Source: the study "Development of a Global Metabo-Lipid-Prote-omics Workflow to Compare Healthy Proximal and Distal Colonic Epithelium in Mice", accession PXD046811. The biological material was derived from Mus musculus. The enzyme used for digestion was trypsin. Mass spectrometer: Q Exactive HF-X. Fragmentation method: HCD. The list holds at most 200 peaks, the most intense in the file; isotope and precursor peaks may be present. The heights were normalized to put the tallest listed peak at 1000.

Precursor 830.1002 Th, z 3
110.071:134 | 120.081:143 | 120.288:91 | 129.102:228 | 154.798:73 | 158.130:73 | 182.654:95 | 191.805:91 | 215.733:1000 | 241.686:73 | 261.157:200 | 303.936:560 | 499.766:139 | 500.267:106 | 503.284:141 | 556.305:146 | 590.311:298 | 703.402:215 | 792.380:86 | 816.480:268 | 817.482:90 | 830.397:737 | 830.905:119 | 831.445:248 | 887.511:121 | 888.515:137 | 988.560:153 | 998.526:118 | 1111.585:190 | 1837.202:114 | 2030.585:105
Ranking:
1) VDVEKDIQALMEETAILSIENK (confidence 0.90)
Mods: none
Elemental formula: C107H182N26O39S
Backbone bonds with an ion: 9 of 21
Organism: Mus musculus
Order taken from the database: V1-A9, M11-E13, I19-E20, N21-K22
Matched peaks: 129.102 (y1-H2O); 261.157 (y2); 499.766 (b9^2); 500.267 (b9^2 M+1); 503.284 (y4); 556.305 (b10^2); 590.311 (y5); 703.402 (y6); 792.380 (b14-H2O^2); 816.480 (y7); 817.482 (y7 M+1); 887.511 (y8); 888.515 (y8 M+1); 988.560 (y9); 998.526 (b9); 1111.585 (b10)